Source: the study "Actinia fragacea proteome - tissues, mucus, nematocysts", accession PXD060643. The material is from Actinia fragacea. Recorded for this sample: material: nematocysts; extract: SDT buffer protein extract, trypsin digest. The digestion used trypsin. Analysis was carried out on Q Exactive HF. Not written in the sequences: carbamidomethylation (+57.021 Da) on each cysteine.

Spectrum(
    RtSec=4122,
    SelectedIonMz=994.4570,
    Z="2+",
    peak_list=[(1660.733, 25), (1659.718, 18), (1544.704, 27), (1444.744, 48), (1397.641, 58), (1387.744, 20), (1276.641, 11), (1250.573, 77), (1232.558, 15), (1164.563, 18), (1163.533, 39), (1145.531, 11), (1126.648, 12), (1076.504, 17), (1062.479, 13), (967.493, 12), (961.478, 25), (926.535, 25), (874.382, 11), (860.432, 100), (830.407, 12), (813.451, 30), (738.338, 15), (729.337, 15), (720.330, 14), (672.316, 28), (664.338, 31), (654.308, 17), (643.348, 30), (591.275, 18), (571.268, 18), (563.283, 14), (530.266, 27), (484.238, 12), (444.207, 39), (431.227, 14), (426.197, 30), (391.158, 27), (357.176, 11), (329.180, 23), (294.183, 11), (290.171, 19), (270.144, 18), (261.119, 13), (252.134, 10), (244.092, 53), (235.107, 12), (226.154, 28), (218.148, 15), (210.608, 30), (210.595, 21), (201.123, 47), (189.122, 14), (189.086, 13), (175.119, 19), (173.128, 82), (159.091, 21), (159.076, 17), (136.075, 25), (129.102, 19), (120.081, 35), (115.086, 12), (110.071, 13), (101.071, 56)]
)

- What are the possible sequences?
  {"SLQDFFSSDTPKEESTGL": "99%"}

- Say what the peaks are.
  101.071: imm(Q) | 120.081: imm(F) | 159.076: int. TG | 173.128: a2 | 189.086: int. ST | 189.122: y2 | 201.123: b2 | 226.154: int. PK | 235.107: int. FS | 244.092: int. QD | 290.171: y3 | 329.180: b3 | 357.176: int. LQD | 391.158: int. QDF | 426.197: b4-H2O | 444.207: b4 | 484.238: int. PKEE | 563.283: a5 | 571.268: int. PKEES | 591.275: b5 | 672.316: int. PKEEST | 720.330: b6-H2O | 738.338: b6 | 860.432: y8 | 961.478: y9 | 1076.504: y10 | 1145.531: y11-H2O | 1163.533: y11 | 1232.558: y12-H2O | 1250.573: y12 | 1397.641: y13 | 1544.704: y14 | 1659.718: y15 | 1660.733: y15 13C

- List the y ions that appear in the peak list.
  y2, y3, y8, y9, y10, y11, y12, y13, y14 and y15.

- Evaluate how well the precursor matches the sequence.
  Error in ppm: -3.2 (calculated m/z 994.4602).

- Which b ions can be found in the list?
  b2, b3, b4, b5 and b6.

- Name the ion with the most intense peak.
  Ion y8 is the peak at m/z 860.432: the last 8 residues (PKEESTGL), charge 1+.